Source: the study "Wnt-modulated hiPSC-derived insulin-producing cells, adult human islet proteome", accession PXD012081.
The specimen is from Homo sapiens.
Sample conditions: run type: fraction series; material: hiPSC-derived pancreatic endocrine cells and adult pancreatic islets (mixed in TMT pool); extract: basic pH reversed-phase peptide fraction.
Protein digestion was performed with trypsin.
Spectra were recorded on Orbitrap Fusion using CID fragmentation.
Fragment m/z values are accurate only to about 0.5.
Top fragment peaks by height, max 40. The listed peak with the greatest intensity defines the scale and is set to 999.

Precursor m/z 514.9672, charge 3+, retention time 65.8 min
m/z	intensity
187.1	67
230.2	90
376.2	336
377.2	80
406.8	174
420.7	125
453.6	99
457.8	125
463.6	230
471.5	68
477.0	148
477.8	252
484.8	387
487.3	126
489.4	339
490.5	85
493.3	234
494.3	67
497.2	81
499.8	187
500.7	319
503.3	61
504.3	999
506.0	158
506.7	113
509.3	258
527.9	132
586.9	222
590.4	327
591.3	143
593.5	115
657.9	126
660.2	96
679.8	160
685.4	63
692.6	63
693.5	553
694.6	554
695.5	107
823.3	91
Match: (tmt)-RMC(cam)YLTIK(tmt)
Certainty: 98%
Alternatives: none close
Precursor error: -1.9 ppm
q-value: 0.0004
Interpreted peaks: 489.4 (y2+), 376.2 (y1+), 590.4 (y3+), 509.3 (precursor-H2O+++), 591.3 (y3+ 13C), 527.9 (b6++), 420.7 (b4++), 660.2 (b3-NH3+), 490.5 (y2+ 13C), 377.2 (y1+ 13C), 471.5 (y2-H2O+), 685.4 (y4-H2O+)